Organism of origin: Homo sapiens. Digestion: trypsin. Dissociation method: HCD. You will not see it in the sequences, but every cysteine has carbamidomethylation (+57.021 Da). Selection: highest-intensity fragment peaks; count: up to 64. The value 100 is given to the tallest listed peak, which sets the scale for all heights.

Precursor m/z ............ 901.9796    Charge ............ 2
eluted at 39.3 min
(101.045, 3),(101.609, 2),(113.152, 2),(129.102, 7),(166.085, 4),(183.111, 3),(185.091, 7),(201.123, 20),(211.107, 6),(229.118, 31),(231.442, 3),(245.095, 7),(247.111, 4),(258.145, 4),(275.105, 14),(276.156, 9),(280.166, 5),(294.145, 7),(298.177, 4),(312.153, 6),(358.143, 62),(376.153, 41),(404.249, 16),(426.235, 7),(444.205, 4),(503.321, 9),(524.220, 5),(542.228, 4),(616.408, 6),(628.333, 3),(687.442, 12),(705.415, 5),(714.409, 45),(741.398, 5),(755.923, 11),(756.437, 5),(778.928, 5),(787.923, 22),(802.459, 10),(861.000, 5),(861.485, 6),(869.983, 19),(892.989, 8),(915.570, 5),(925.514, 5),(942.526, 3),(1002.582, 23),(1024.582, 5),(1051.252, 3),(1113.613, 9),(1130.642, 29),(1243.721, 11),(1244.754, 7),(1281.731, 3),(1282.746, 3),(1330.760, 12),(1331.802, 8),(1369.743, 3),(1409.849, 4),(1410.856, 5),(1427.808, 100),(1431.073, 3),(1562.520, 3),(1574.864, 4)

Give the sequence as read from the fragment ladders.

Precursor record: m/z 901.9796 | charge 2+ | neutral mass 1801.945 Da.

y series (read from the C-terminus; start 19.018, water plus a proton):
y2 276.156: +257.138 = perhaps E + K, or R + T (order unknown)
y3 404.249: +128.093 = K
y4 503.321: +99.072 = V
y5 616.408: +113.087 = L/I
y6 687.442: +71.034 = A
y7 802.459: +115.017 = D
y9 1002.582: +200.123 = perhaps L/I + S, or T + V (order unknown)
y10 1130.642: +128.060 = Q
y11 1243.721: +113.079 = L/I
y12 1330.760: +87.039 = S
y13 1427.808: +97.048 = P
Step from the final y ion to the whole peptide (MH+): 375.14 = a gap that this step does not resolve

b ladder, read from the N-terminal end, beginning with a proton (1.007):
b2 229.118: +228.111 = perhaps D + L/I, or E + V, or M + P (order unknown)
b3 376.153: +147.035 = M(+15.99)

These steps get as far as (228.111 Da)M(ox)PSLQ(200.123 Da)DALVK(257.138 Da), leaving the gaps open. Leu and Ile weigh the same, so both are written L.

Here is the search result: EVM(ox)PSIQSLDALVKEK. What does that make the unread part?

EV weighs 228.111, for the gap of 228.111.
SL weighs 200.116, for the gap of 200.123.
EK weighs 257.138, for the gap of 257.138.
The peptide's calculated mass is 1801.950 Da.

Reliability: confident
Assignments: y2 at 276.156 | y3 at 404.249 | y4 at 503.321 | y5 at 616.408 | y6 at 687.442 | y7 at 802.459 | y9 at 1002.582 | y10 at 1130.642 | y11 at 1243.721 | y12 at 1330.760 | y13 at 1427.808 | y13^2+ at 714.409 | y14 at 1574.864 | y14^2+ at 787.923 | b2 at 229.118 | b3 at 376.153 | y1-18 at 129.102 | y2-18 at 258.145 | y10-17 at 1113.613 | y13-18^2+ at 705.415 | y14-64^2+ at 755.923 | y14-18^2+ at 778.928 | b2-18 at 211.107 | b3-64 at 312.153 | b3-18 at 358.143 | b5-18 at 542.228 | a2 at 201.123 | prec-64^2+ at 869.983 | prec-18^2+ at 892.989 | int. PS at 185.091 | int. M(ox)P at 245.095 | int. VM(ox) at 247.111 | int. PSI-18 at 280.166 | int. PSI at 298.177 | int. PSIQ at 426.235